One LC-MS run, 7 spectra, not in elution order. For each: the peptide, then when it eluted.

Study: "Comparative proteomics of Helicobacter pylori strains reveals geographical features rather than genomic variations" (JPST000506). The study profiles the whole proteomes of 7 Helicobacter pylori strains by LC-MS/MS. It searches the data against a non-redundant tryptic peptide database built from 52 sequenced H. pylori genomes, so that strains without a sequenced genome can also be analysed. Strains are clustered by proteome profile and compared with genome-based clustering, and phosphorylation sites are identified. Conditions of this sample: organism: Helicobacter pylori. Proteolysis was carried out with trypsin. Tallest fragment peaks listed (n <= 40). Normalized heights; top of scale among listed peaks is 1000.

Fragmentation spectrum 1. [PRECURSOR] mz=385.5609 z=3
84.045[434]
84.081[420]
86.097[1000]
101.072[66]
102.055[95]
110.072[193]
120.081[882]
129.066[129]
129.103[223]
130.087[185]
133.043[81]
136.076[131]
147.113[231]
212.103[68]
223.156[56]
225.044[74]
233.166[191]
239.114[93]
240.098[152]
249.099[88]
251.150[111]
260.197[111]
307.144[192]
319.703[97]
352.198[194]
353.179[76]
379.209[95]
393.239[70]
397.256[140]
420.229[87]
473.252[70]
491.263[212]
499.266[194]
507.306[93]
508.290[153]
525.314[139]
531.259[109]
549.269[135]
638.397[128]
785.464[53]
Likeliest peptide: QQLFLQHIK
Confidence: high
What each peak is: 86.097 Imm-L/I, 120.081 Imm-F, 84.045 Imm-Q-NH3, 84.081 Imm-K-NH3, 147.113 y1+, 129.103 y1-H2O+, 499.266 b4-H2O+, 352.198 b3-H2O+, 110.072 Imm-H, 130.087 y1-NH3+, 508.290 y4-NH3+, 240.098 b2-NH3+, 397.256 y3+, 525.314 y4+, 638.397 y5+, 260.197 y2+, 251.150 HI internal, 319.703 y5++, 379.209 LQH internal, 239.114 b2-H2O+, 507.306 y4-H2O+, 353.179 b3-NH3+, 393.239 y6++, 101.072 a1+, 223.156 HI-CO internal, 785.464 y6+
RT: 79.8 min

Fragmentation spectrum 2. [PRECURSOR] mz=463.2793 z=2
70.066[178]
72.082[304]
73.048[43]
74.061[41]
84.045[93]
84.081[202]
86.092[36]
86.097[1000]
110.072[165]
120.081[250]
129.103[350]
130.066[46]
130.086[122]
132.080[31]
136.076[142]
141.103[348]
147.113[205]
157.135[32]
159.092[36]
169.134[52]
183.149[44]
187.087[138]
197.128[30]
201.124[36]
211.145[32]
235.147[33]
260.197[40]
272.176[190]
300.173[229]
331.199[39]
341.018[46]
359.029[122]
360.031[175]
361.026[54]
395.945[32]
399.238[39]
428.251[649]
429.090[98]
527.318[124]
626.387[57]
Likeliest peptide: LWVVPPSK
Confidence: high
What each peak is: 86.097 Imm-L/I, 428.251 y4+, 129.103 y1-H2O+, 72.082 Imm-V, 300.173 b2+, 147.113 y1+, 84.081 Imm-K-NH3, 272.176 a2+, 70.066 Imm-P, 527.318 y5+, 130.086 y1-NH3+, 626.387 y6+, 169.134 VP-CO internal, 399.238 b3+, 331.199 y3+, 159.092 Imm-W, 197.128 VP internal
RT: 115.2 min

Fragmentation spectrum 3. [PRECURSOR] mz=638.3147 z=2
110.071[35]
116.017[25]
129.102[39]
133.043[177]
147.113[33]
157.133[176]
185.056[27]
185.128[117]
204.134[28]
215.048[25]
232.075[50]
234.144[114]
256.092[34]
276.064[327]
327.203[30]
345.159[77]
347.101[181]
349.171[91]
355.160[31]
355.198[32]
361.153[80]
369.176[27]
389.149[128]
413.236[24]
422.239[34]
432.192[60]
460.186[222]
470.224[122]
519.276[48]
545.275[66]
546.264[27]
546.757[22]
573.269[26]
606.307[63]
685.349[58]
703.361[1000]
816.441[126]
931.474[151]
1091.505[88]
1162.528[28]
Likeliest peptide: IAC[Carbamidomethyl]DIPSGIDSK
Confidence: high
What each peak is: 703.361 y7+, 276.064 C[Carbamidomethyl]D internal, 460.186 b4+, 347.101 AC[Carbamidomethyl]D internal, 133.043 Imm-C(cam), 157.133 a2+, 931.474 y9+, 389.149 C[Carbamidomethyl]DI internal, 816.441 y8+, 470.224 PSGID internal, 185.128 b2+, 234.144 y2+, 349.171 y3+, 1091.505 y10+, 345.159 b3+, 545.275 a5+, 606.307 y6+, 432.192 a4+, 685.349 y7-H2O+, 232.075 AC[Carbamidomethyl] internal, 519.276 y5+, 129.102 y1-H2O+, 147.113 y1+, 355.198 IPSG internal, 1162.528 y11+, 573.269 b5+
RT: 68.2 min

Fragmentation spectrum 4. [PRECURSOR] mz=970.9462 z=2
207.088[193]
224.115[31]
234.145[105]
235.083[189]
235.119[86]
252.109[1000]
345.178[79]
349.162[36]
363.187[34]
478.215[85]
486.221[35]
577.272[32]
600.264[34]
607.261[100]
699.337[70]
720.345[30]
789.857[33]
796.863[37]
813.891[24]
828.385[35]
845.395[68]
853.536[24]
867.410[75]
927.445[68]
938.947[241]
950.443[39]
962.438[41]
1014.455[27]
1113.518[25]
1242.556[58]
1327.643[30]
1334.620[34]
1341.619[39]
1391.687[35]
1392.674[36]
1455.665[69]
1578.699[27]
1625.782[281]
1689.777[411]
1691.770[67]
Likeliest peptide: HNPHNVEVM[Oxidation]FLEDESK
Confidence: high
What each peak is: 252.109 b2+, 1689.777 y14+, 1625.782 y14-CH4SO+, 938.947 p-CH4SO++, 235.083 b2-NH3+, 234.145 y2+, 607.261 y5+, 235.119 PH internal, 478.215 y4+, 345.178 y3-H2O+, 867.410 y7+, 699.337 b6+, 1455.665 y12+, 927.445 b8+, 845.395 y14++, 1242.556 y10+, 962.438 p-NH3++, 1341.619 y11+, 950.443 y8-CH4SO+, 796.863 y13++, 349.162 b3+, 486.221 b4+, 828.385 b7+, 1334.620 b11+, 363.187 y3+, 600.264 b5+, 789.857 b13++, 577.272 PHNVE internal, 224.115 a2+, 720.345 y6+, 1578.699 b13+, 1014.455 y8+, 1113.518 y9+
RT: 96.4 min

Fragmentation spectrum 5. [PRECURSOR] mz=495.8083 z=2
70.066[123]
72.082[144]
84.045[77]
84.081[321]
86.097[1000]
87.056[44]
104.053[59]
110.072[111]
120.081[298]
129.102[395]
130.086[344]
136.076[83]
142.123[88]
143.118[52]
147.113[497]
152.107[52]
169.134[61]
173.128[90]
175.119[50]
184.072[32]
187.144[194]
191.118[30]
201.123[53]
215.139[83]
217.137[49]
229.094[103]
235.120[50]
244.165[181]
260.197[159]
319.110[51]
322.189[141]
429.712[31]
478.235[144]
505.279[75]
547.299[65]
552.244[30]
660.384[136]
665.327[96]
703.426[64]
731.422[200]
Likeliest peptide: RFGVSLALK
Confidence: high
What each peak is: 86.097 Imm-L/I, 147.113 y1+, 129.102 y1-H2O+, 130.086 y1-NH3+, 84.081 Imm-K-NH3, 120.081 Imm-F, 731.422 b7+, 260.197 y2+, 72.082 Imm-V, 660.384 b6+, 173.128 SL-CO internal, 547.299 b5+, 703.426 a7+, 201.123 SL internal
RT: 104.0 min

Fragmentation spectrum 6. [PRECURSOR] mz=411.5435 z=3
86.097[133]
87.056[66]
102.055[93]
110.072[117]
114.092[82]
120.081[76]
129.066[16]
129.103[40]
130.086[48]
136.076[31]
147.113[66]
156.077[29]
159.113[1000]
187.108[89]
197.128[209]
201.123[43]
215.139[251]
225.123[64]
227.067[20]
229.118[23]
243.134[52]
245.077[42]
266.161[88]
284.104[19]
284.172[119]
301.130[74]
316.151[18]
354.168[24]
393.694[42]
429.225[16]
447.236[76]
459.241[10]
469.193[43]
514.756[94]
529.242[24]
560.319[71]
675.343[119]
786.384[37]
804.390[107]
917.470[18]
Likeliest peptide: SVELEDLYHK
Confidence: high
What each peak is: 159.113 a2+, 215.139 EL-CO internal, 86.097 Imm-L/I, 284.172 y2+, 675.343 y5+, 110.072 Imm-H, 804.390 y6+, 514.756 y8-H2O++, 102.055 Imm-E, 187.108 b2+, 266.161 y2-H2O+, 447.236 y3+, 301.130 YH internal, 560.319 y4+, 147.113 y1+, 225.123 EL-H2O internal, 243.134 EL internal, 130.086 y1-NH3+, 201.123 VE-CO internal, 245.077 ED internal, 393.694 y6-H2O++, 129.103 y1-H2O+, 786.384 b7+, 136.076 Imm-Y, 529.242 DLYH internal, 229.118 VE internal, 227.067 ED-H2O internal, 917.470 y7+, 316.151 b3+, 429.225 y3-H2O+, 459.241 y7++
RT: 103.9 min

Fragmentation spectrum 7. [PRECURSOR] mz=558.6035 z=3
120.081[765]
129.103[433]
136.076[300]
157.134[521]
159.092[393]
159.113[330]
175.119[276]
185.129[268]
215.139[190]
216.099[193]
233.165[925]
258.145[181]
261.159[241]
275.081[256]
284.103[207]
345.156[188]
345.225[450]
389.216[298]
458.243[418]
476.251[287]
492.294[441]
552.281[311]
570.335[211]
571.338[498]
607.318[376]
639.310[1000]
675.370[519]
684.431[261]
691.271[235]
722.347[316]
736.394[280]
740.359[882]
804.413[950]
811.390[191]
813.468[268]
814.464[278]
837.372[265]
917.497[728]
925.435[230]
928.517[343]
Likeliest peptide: IFNTIC[Carbamidomethyl]NATSYNQK
Confidence: high
What each peak is: 639.310 y5+, 233.165 a2+, 740.359 y6+, 120.081 Imm-F, 129.103 y1-H2O+, 458.243 b4-H2O+, 722.347 y6-H2O+, 552.281 y4+, 136.076 Imm-Y, 389.216 y3+, 476.251 b4+, 275.081 C[Carbamidomethyl]N internal, 261.159 b2+, 925.435 y8+, 216.099 NT internal, 811.390 y7+, 215.139 TI internal, 258.145 y2-NH3+
Probably mixed in: KGNM[Oxidation]EDM[Oxidation]DDDFGLR (3+, m/z 558.90): 175.119 y1+, 345.225 y3+, 492.294 y4+, 607.318 y5+, 691.271 b6+, 837.372 y7+
RT: 99.1 min